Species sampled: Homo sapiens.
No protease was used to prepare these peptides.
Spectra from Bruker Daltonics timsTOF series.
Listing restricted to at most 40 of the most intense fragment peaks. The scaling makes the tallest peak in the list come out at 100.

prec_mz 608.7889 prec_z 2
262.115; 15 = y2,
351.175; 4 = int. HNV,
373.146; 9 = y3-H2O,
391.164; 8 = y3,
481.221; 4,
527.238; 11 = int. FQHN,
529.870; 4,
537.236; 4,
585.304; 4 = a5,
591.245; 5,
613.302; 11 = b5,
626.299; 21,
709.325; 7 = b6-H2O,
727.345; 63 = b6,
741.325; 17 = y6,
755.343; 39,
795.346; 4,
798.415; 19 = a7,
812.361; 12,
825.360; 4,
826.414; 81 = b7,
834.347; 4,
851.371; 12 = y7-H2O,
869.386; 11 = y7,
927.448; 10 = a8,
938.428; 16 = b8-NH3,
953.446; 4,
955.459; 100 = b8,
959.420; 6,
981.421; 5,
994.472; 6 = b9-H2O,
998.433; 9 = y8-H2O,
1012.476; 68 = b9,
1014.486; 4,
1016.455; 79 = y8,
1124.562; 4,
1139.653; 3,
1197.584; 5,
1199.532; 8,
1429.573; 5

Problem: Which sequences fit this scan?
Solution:
1. SIFQHNVEGW [confident, 99%]

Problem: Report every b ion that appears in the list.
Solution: b5, b6, b7, b8 and b9.